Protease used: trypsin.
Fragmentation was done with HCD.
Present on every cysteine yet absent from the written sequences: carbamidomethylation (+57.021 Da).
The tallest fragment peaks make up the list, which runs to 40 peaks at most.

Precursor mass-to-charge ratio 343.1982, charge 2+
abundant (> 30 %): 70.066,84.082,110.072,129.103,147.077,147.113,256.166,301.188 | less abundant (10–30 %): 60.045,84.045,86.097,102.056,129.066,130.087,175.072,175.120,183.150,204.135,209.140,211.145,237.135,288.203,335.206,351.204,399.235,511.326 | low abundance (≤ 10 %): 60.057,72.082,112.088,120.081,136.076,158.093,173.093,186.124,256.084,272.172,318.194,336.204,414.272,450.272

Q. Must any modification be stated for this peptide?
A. No, nothing to report.

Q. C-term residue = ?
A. It is lysine (K).

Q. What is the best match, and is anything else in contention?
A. SSPLPGK
Confidence: 98%
Also possible: none found

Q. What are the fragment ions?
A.
mz,ion
60.045,a1
70.066,imm(P)
84.082,imm(K-NH3)
86.097,imm(L/I)
129.103,y1-H2O
130.087,y1-NH3
147.077,a2
147.113,y1
175.072,b2
183.150,internal PL-CO
186.124,y2-H2O
204.135,y2
211.145,internal PL
256.166,y5^2+
301.188,y3
414.272,y4
511.326,y5

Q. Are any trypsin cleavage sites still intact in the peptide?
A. No.